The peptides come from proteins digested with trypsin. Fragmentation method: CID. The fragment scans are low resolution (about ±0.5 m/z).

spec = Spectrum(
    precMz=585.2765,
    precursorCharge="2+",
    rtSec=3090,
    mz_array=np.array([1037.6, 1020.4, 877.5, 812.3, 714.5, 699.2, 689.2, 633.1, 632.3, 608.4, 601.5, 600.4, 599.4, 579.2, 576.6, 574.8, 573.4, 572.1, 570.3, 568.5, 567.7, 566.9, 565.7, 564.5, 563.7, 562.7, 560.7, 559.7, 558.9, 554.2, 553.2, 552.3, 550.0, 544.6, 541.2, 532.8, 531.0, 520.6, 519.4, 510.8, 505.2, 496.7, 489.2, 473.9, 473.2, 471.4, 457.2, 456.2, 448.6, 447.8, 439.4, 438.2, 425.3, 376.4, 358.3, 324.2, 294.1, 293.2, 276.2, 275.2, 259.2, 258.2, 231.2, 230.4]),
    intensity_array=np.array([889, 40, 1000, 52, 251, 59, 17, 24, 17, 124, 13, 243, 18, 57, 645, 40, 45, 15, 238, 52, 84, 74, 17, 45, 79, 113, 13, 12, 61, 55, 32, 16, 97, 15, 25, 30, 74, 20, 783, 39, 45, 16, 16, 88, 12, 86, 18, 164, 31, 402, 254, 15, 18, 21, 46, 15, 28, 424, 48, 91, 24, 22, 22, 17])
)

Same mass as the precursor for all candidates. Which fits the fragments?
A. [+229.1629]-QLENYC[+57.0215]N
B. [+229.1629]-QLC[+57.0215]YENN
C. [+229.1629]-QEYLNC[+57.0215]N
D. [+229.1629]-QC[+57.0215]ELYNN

[+229.1629]-QLENYC[+57.0215]N, labeled A. Series b and y, matched ions: 11 for A, 6 for B, 6 for C and 3 for D.

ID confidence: 99%
Labelled peaks: {"y2-H2O": 275.2, "y2": 293.2, "b1": 358.3, "y3": 456.2, "y3 iso1": 457.2, "b2": 471.4, "y4-NH3": 553.2, "y4": 570.3, "parent-H2O 2+": 576.6, "b3": 600.4, "b3 iso1": 601.5, "y5": 699.2, "b4": 714.5, "y6": 812.3, "b5": 877.5, "b6": 1037.6}